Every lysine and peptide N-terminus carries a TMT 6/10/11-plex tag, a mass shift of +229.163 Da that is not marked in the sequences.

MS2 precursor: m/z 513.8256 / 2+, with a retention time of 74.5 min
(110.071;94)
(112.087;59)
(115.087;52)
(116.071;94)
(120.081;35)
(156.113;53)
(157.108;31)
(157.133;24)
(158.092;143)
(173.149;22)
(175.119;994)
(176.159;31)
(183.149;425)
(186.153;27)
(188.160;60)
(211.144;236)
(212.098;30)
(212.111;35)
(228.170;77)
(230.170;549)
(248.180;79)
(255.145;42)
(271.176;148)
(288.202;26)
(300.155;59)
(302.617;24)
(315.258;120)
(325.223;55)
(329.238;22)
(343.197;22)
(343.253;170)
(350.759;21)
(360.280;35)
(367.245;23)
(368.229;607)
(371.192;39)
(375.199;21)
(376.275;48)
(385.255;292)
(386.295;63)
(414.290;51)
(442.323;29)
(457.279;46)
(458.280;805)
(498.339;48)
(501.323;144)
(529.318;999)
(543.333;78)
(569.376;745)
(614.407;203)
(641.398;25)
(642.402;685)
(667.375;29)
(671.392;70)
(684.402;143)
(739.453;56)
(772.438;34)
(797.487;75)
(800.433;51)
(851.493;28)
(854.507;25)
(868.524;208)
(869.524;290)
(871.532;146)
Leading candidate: LDAIPIR
Match probability: 99%
Formula: C44[13C]4H84N11[15N]O12 | Intensity explained: 77% | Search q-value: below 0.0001 | Protein match: Nebulin (NEB, F6U1P4) | Protein positions: 2770-2776 | Neutral mass: 1025.637 Da | Stretches of unproven order: none
Labelled peaks:
m/z 529.318: b3
m/z 175.119: y1
m/z 458.280: b2
m/z 569.376: y5
m/z 642.402: b4
m/z 368.229: y3-NH3
m/z 230.170: whole tag
m/z 183.149: int. IP-CO
m/z 385.255: y3
m/z 211.144: int. IP
m/z 614.407: a4
m/z 343.253: b1
m/z 271.176: y2-NH3
m/z 501.323: a3
m/z 684.402: y6
m/z 158.092: y1-NH3
m/z 315.258: a1
m/z 300.155: int. DAI
m/z 112.087: imm(R-NH3)
m/z 739.453: b5
m/z 498.339: y4
m/z 157.108: y1-H2O
m/z 667.375: y6-NH3
m/z 288.202: y2
m/z 367.245: y3-H2O

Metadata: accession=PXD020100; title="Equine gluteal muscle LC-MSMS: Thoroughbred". Taxon: Equus caballus. Snap-frozen gluteus medius lysed in RIPA with protease inhibitors, FASP trypsin digestion, TMT11 labelling, fractionation, 125 min PepMap RSLC nanoLC, Q Exactive HF-X, top-20 HCD (120k MS1, 45k MS2). Recorded for this sample: strain: Thoroughbred; material: gluteus medius muscle; mixed groups: 5 RER-susceptible and 5 control horses in one TMT11 multiplex. The sample was digested using trypsin.